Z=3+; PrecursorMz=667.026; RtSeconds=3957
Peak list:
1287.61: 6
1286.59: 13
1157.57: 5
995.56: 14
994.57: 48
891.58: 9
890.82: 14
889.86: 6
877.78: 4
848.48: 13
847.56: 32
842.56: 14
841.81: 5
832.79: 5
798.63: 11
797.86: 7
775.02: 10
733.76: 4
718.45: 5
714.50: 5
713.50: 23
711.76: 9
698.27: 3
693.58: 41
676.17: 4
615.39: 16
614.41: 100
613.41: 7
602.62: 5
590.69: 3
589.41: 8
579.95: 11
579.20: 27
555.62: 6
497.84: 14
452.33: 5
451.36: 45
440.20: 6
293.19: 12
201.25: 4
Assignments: 451.36: y1 +K(+304.21); 614.41: y2 +Y; 713.50: y3 +V; 842.56: y4 +E; 589.41: b3 +(+304.21)-ANV; 718.45: b4 +E; 847.56: b5 +E; 994.57: b6 +F; 497.84: b6^2+; 1157.57: b7 +Y; 579.20: b7^2+; 1286.59: b8 +E; 693.58: b9^2+ +V; 775.02: b10^2+ +Y; 452.33: y1 M+1; 615.39: y2 M+1; 714.50: y3 M+1; 848.48: b5 M+1; 995.56: b6 M+1; 1287.61: b8 M+1
Potential peptides:
#1 (+304.21)-ANVEEFYEVYK(+304.21), very strong
From protein: Nucleoside diphosphate kinase homolog 7 (Nme7, Q9QXL7)
Location: 298-308
Neutral mass: 1998.056 Da

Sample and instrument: The sample was taken from Rattus rattus. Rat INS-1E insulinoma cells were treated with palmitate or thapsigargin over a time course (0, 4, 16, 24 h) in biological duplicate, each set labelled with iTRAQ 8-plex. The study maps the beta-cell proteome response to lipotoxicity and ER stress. The sample: material: INS-1E insulinoma cells; strain: INS-1E. Protease: trypsin. Instrument: LTQ Orbitrap Velos (fragmentation by CID). Expect fragment mass errors of up to 0.5 m/z.